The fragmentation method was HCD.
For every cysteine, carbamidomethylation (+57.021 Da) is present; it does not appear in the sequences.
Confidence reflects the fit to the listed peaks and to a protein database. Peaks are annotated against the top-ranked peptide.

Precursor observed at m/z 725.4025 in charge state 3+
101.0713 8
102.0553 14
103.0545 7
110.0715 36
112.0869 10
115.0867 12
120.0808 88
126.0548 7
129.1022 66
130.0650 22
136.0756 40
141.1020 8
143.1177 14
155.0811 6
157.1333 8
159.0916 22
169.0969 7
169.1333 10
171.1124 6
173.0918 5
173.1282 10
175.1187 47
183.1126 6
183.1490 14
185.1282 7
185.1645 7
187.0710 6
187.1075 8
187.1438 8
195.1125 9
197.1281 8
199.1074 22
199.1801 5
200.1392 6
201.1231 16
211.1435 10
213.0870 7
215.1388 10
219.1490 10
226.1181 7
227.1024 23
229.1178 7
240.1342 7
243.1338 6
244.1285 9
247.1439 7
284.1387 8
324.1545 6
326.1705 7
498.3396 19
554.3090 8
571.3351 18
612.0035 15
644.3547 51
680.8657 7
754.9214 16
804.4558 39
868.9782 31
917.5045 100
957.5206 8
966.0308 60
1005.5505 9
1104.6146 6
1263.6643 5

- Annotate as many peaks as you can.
  y1 175.1187
y4 571.3351
y8 1005.5505
y9 1104.6146
y12(2+) 754.9214
y13(2+) 804.4558
y14(2+) 868.9782
y15(2+) 917.5045
y16(2+) 966.0308
y16(3+) 644.3547
b3 244.1285
y4-NH3 554.3090
y16-NH3(2+) 957.5206
b3-H2O 226.1181
internal VS-H2O 169.0969
internal VP-CO 169.1333
internal LP-CO 183.1490
internal VS 187.1075
internal PP 195.1125
internal VP 197.1281
internal PE-CO 199.1074
internal EV-CO 201.1231
internal LP 211.1435
internal VF-CO 219.1490
internal PE 227.1024
internal EV 229.1178
internal VF 247.1439
internal PW 284.1387
internal PPE 324.1545
internal PEV 326.1705
imm(E) 102.0553
imm(R-NH3) 112.0869
imm(F) 120.0808
imm(W) 159.0916

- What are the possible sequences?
  SGVPPEVFTRVSSFLPWIR (confidence 0.99)